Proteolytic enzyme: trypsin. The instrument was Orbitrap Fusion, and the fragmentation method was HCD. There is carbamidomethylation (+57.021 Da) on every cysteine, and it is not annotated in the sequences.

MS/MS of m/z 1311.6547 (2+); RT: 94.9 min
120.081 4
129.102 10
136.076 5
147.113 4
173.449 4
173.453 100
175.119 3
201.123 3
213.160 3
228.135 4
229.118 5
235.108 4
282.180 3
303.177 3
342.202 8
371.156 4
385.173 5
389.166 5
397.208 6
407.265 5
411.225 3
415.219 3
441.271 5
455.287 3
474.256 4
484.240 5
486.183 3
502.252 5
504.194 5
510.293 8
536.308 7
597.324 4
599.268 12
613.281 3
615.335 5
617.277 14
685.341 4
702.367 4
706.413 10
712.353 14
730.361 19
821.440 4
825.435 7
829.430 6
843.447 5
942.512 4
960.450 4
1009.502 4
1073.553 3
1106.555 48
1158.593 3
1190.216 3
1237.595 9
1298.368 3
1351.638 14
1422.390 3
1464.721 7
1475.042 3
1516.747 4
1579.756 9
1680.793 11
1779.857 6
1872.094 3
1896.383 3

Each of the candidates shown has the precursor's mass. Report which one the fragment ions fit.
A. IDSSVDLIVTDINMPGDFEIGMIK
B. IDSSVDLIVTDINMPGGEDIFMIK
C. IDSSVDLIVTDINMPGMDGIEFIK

Option C. A count of matched b and y ions gives 17 for A, 17 for B and 21 for C.

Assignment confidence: confident
Peak identities:
  120.08 imm. F
  129.10 y(1)-H2O
  147.11 y(1)
  201.12 a(2)
  213.16 int IV
  228.14 int IN
  229.12 b(2)
  342.20 int DLI
  385.17 b(4)-H2O
  389.17 int DSSV
  407.27 y(3)
  415.22 int SVDL
  441.27 int VDLI
  474.26 a(5)
  484.24 b(5)-H2O
  502.25 b(5)
  536.31 y(4)
  599.27 b(6)-H2O
  617.28 b(6)
  702.37 a(7)
  706.41 y(6)
  712.35 b(7)-H2O
  730.36 b(7)
  821.44 y(7)
  825.44 b(8)-H2O
  843.45 b(8)
  942.51 b(9)
  1009.50 y(9)
  1106.56 y(10)
  1158.59 b(11)
  1237.60 y(11)
  1351.64 y(12)
  1464.72 y(13)
  1516.75 b(14)
  1579.76 y(14)
  1680.79 y(15)
  1779.86 y(16)